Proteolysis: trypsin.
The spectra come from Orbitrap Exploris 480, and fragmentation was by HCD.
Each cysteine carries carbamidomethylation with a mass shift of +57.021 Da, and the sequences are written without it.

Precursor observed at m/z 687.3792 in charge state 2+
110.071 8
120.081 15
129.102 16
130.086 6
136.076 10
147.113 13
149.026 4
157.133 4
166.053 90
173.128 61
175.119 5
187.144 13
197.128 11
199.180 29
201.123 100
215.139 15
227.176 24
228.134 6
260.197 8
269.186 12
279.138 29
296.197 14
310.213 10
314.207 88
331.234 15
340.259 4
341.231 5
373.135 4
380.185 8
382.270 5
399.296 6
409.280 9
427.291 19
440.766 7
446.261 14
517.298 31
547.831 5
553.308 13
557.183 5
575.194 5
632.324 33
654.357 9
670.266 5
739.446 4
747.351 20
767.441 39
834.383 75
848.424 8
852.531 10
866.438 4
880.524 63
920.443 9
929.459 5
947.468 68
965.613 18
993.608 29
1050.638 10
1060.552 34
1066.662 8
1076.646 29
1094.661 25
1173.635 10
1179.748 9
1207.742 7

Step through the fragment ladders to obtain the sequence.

The precursor m/z of 687.3792 at charge 2+ translates to a neutral mass of 1372.744 Da.

From the C-terminus, the y series, with water plus one proton (19.018) as its origin:
y1 147.113: +128.095 = K
y2 260.197: +113.084 = L/I
y3 331.234: +71.037 = A
y4 446.261: +115.027 = D
y5 517.298: +71.037 = A
y6 632.324: +115.026 = maybe D
y7 747.351: +115.027 = D
y8 834.383: +87.032 = S
y9 947.468: +113.085 = L/I
y10 1060.552: +113.084 = L/I
y11 1173.635: +113.083 = L/I
From the last y ion up to MH+: 200.12 = a gap that could be L/I + S, or T + V

b ladder from the N-terminus, baseline proton = 1.007:
b2 201.123: +200.116 = a gap that could be L/I + S, or T + V
b3 314.207: +113.084 = L/I
b4 427.291: +113.084 = L/I

These singly charged ions give only part of the sequence: (200.116 Da)LLLSD(115.026 Da)ADALK. Mass does not tell L from I, so L stands for either.

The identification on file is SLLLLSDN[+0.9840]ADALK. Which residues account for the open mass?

The gap of 200.116 is SL, calculated 200.116.
The gap of 115.026 is N[+0.9840], calculated 115.027.
Peptide mass: 1372.745 Da (calculated).

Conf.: confident, 99%
Fragment annotation:
m/z 147.113: y1
m/z 260.197: y2
m/z 331.234: y3
m/z 446.261: y4
m/z 517.298: y5
m/z 632.324: y6
m/z 747.351: y7
m/z 834.383: y8
m/z 947.468: y9
m/z 1060.552: y10
m/z 1173.635: y11
m/z 201.123: b2
m/z 314.207: b3
m/z 427.291: b4
m/z 129.102: y1-18
m/z 130.086: y1-17
m/z 929.459: y9-18
m/z 296.197: b3-18
m/z 409.280: b4-18
m/z 173.128: a2
m/z 399.296: a4
m/z 199.180: internal-LL-28
m/z 227.176: internal-LL
m/z 340.259: internal-LLL
m/z 373.135: internal-N[+0.9840]ADA